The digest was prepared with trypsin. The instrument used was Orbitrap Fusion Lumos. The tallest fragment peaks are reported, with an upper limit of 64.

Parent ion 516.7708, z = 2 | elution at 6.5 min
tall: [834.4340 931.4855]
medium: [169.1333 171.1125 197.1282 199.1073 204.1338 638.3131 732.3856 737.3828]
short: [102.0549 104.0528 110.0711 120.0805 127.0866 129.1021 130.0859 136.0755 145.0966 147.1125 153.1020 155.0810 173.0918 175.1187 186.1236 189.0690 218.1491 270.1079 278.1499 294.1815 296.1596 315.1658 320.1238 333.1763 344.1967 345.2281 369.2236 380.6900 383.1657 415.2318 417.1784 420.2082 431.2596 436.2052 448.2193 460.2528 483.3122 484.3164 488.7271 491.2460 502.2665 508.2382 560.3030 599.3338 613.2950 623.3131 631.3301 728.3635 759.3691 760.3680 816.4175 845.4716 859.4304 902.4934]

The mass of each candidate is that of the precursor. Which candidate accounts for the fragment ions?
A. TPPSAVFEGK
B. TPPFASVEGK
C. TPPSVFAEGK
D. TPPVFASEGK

The answer is D.

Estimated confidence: firm, 99%
Peaks accounted for:
ion	m/z
immonium E	102.0549
immonium F	120.0805
y1-H2O+	129.1021
y1-NH3+	130.0859
y1+	147.1125
int. PV-CO	169.1333
a2+	171.1125
y2-H2O+	186.1236
int. PV	197.1282
b2+	199.1073
y2+	204.1338
b3-H2O+	278.1499
int. PPV	294.1815
b3+	296.1596
y3-H2O+	315.1658
y3+	333.1763
int. PVF	344.1967
int. PVFA	415.2318
y4+	420.2082
y5+	491.2460
int. PVFAS	502.2665
y6+	638.3131
y7+	737.3828
y8-H2O+	816.4175
y8+	834.4340
y9+	931.4855